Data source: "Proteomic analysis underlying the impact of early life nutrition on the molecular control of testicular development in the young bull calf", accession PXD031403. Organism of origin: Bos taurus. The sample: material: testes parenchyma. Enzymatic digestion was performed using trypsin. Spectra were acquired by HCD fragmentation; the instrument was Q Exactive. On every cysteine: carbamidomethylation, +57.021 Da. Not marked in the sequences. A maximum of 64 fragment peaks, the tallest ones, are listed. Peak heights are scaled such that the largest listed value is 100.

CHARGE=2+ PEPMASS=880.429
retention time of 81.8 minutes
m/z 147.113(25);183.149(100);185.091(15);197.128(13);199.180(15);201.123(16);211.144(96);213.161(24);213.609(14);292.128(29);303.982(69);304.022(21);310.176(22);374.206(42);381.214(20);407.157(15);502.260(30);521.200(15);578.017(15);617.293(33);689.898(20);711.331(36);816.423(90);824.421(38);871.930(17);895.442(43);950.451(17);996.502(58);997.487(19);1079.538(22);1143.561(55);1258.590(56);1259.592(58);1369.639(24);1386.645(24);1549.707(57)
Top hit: PLYQDFTALSNEAYK (prob. 0.99)
Calculated mass: 1758.8465 Da | Bonds covered: 11 of 14 | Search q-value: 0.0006 | Species: Bos taurus | Neutral mass: 1758.843 Da
Marked peaks:
m/z 147.113(25) y1;183.149(100) a2;185.091(15) unassigned;197.128(13) unassigned;199.180(15) unassigned;201.123(16) int. LS;211.144(96) b2;213.161(24) unassigned;213.609(14) unassigned;292.128(29) int. YQ;303.982(69) unassigned;304.022(21) unassigned;310.176(22) y2;374.206(42) b3;381.214(20) y3;407.157(15) int. YQD;502.260(30) b4;521.200(15) unassigned;578.017(15) unassigned;617.293(33) b5;689.898(20) unassigned;711.331(36) y6;816.423(90) unassigned;824.421(38) y7;871.930(17) parent-NH3(2+);895.442(43) y8;950.451(17) unassigned;996.502(58) y9;997.487(19) unassigned;1079.538(22) unassigned;1143.561(55) y10;1258.590(56) y11;1259.592(58) y11 13C;1369.639(24) y12-NH3;1386.645(24) y12;1549.707(57) y13